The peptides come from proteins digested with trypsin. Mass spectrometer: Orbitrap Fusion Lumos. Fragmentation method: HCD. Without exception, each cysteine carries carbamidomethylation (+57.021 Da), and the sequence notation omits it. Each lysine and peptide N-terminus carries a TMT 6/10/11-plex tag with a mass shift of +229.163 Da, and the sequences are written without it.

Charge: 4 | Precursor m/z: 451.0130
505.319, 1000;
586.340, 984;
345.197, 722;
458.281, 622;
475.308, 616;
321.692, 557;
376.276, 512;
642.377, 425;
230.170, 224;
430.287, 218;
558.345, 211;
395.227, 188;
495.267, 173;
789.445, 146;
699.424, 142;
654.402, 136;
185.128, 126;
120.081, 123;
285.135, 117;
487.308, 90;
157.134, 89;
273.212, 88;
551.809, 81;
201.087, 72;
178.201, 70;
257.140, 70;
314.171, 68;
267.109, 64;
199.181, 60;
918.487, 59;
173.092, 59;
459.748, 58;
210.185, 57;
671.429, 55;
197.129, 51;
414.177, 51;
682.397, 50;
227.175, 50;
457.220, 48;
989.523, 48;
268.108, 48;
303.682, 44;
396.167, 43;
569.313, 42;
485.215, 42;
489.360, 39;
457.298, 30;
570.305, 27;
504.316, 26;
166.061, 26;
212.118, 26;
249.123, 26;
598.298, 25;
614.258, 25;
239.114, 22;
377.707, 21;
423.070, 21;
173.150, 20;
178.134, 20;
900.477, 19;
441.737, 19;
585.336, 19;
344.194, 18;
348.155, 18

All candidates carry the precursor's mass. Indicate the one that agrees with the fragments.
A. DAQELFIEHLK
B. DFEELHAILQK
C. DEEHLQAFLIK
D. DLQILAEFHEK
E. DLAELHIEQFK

Which one? D, DLQILAEFHEK.

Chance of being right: 0.99
Peak assignments: imm(F) 120.08; int. LA-CO 157.13; int. AE-CO 173.09; int. LA 185.13; int. IL-CO 199.18; int. AE 201.09; int. IL 227.18; cleaved tag 230.17; int. HE-CO 239.11; int. FH-CO 257.14; int. HE 267.11; int. FH 285.14; int. LAE 314.17; y3^2 321.69; b1 345.20; int. AEF 348.16; y1 376.28; y4^2 395.23; int. EFH-H2O 396.17; int. EFH 414.18; a2 430.29; b2 458.28; y5^2 459.75; int. AEFH 485.22; y2-H2O 487.31; y6^2 495.27; y2 505.32; y7^2 551.81; a3 558.35; b3-NH3 569.31; b3 586.34; y3 642.38; a4 671.43; b4-NH3 682.40; b4 699.42; y4 789.45; y5-H2O 900.48; y5 918.49; y6 989.52